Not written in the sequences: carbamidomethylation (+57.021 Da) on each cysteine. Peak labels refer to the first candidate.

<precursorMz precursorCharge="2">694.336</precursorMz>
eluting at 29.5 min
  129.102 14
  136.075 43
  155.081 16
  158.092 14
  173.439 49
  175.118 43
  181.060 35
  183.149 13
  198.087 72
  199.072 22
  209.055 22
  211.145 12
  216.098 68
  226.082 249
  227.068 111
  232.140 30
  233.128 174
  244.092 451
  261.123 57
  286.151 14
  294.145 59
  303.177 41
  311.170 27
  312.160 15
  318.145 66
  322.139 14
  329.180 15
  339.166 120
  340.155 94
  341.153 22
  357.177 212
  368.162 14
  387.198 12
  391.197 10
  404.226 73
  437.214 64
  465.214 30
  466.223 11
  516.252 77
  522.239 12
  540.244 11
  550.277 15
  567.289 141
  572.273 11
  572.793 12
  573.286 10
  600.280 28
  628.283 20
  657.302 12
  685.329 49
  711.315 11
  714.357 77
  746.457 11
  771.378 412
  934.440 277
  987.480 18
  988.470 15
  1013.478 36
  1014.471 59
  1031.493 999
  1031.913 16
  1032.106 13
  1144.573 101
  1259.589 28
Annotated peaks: 175.12 = y1; 232.14 = y2; 303.18 = y3; 404.23 = y4; 567.29 = y5; 714.36 = y6; 771.38 = y7; 934.44 = y8; 1031.49 = y9; 516.25 = y9^2; 1144.57 = y10; 572.79 = y10^2; 244.09 = b2; 357.18 = b3; 158.09 = y1-NH3; 286.15 = y3-NH3; 387.20 = y4-NH3; 1013.48 = y9-H2O; 1014.47 = y9-NH3; 226.08 = b2-H2O; 227.07 = b2-NH3; 339.17 = b3-H2O; 216.10 = a2; 329.18 = a3; 685.33 = precursor-H2O^2; 183.15 = int LP-CO; 211.15 = int LP; 233.13 = int PY-CO; 261.12 = int PY; 318.15 = int PYG; 368.16 = int YGF; 465.21 = int PYGF; 136.08 = imm. Y
Sequence: QDLPYGFYTAGR - almost certain
Modifications: none
Elemental formula: C64H90N16O19
Bond coverage: 10 of 11
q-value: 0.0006
Taxon: Fusobacterium nucleatum
Precursor neutral mass: 1386.657 Da
Order not fixed by the main ion series: Q1-D2

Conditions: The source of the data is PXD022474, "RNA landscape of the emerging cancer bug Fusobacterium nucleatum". Sample from Fusobacterium nucleatum subsp. nucleatum ATCC 23726. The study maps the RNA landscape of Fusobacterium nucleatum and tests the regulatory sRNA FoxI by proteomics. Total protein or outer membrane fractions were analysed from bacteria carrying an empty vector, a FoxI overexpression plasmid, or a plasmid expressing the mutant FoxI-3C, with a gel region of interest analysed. Conditions of this sample: strain: ATCC 23726. The protein sample was treated with trypsin for digestion. Tandem mass spectra were obtained on Orbitrap Fusion by means of HCD fragmentation.